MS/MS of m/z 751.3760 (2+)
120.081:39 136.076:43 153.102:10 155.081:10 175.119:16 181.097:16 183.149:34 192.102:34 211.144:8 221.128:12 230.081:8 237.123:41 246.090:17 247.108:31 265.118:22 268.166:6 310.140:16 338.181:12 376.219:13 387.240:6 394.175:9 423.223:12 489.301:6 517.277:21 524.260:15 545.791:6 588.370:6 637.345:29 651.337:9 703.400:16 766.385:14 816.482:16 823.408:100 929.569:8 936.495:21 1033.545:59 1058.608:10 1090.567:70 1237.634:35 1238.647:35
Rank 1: YTFGPIGELWYR - 0.99
PTMs: none
Chemical formula: C74H100N16O18
Mass error: -1.8 ppm
Backbone bonds with an ion: 10 of 11
Protein: Decaprenylphosphoryl-beta-D-ribose oxidase (dprE1, P9WJF1)
Precursor neutral mass: 1500.737 Da
Residues whose order the peaks leave open: Y1-T2
Peak identities:
immonium F: 120.081
immonium Y: 136.076
int. GP: 155.081
y1: 175.119
int. PI-CO: 183.149
int. PI: 211.144
a2: 237.123
b2-H2O: 247.108
b2: 265.118
int. GPI: 268.166
y2: 338.181
b3-H2O: 394.175
y8 2+: 517.277
y3: 524.260
y9 2+: 545.791
y4: 637.345
y5: 766.385
y6: 823.408
y7: 936.495
y8: 1033.545
y9: 1090.567
y10: 1237.634
y10 13C: 1238.647

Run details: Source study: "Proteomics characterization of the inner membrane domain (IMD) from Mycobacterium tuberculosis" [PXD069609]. The sample under study is from Mycobacterium tuberculosis TBR27. Membrane fractions pelleted, SDS-PAGE short run, in-gel trypsin digestion; nanoLC on C18 column, 150 min gradient, Q Exactive DDA, HCD. Sample details: material: inner membrane domain fraction; medium: Middlebrook 7H9 with OADC. Enzymatic digestion was performed using trypsin. Acquisition was done on Q Exactive.